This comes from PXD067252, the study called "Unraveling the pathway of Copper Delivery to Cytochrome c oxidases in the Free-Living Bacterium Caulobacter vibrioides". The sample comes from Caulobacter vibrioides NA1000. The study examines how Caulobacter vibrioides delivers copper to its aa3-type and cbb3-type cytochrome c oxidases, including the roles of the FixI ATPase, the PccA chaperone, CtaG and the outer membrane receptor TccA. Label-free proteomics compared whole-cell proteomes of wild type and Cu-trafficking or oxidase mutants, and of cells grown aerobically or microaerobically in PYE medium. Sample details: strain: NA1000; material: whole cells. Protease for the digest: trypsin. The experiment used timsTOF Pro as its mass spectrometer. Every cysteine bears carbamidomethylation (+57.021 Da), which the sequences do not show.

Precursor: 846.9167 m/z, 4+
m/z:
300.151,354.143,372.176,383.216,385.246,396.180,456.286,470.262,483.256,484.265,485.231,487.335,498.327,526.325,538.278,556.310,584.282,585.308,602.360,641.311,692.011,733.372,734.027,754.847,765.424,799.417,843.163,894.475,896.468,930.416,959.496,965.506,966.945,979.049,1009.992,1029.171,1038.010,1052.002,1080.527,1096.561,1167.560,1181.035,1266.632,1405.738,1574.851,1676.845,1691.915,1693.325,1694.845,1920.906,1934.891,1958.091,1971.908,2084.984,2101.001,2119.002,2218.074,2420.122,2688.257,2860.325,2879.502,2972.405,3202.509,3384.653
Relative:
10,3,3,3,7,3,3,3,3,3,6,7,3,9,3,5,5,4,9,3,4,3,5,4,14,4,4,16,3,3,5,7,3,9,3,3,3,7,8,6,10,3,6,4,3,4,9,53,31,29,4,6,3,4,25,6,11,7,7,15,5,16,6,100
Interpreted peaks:
ion	m/z
b(3)	300.151
int(THD)	354.143
y(6)^2	383.216
y(8)^2	483.256
y(4)	487.335
a(5)	498.327
b(5)	526.325
y(10)^2	584.282
y(5)	602.360
y(6)	765.424
y(7)	894.475
y(8)	965.506
y(17)-H2O^2	966.945
y(27)^3	1029.171
y(9)	1080.527
y(10)	1167.560
y(11)	1266.632
b(17)	1920.906
b(19)-H2O	2101.001
b(19)	2119.002
b(20)	2218.074
b(22)	2420.122
y(26)	2972.405
Candidate: LADLLATHDIAYHQEDNPTVSDAEYDALKR [90%]
Modified residues: none
Monoisotopic mass: 3383.6270 Da
Error: +3.2 ppm
Intensity explained: 37%
Bond coverage: 12 of 29
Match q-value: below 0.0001
Protein: DNA ligase (ligA, B8H5Y7)
Protein positions: 21-50
Protein's organism: Caulobacter vibrioides
Measured neutral mass: 3383.638 Da